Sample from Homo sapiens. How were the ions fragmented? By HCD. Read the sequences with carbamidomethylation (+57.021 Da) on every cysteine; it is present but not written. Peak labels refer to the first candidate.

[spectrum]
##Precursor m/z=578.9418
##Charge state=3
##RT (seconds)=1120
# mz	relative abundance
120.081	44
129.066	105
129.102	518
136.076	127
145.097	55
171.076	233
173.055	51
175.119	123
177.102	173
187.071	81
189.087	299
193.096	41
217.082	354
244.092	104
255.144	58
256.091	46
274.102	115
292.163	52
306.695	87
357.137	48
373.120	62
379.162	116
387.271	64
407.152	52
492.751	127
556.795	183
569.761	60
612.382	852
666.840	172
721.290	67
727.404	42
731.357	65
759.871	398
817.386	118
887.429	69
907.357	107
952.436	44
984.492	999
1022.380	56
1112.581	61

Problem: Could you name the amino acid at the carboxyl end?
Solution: Residue: arginine (R).

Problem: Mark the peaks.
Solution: 175.12 (y1+ +R), 387.27 (y3+ +VI), 612.38 (y5+ +PQ), 306.70 (y5++), 727.40 (y6+ +D), 887.43 (y7+ +C), 984.49 (y8+ +P), 492.75 (y8++), 1112.58 (y9+ +K), 556.80 (y9++), 666.84 (y11++ +GY), 731.36 (y12++ +E), 759.87 (y13++ +G), 817.39 (y14++ +D), 217.08 (b2+ +TD), 274.10 (b3+ +G), 256.09 (b3-H2O+), 189.09 (a2+), 173.06 (DG internal), 187.07 (GE internal), 244.09 (GEG internal), 292.16 (YK internal), 373.12 (PCD internal), 136.08 (Y immonium)

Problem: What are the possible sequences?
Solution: TDGEGYKPCDPQVIR (99%)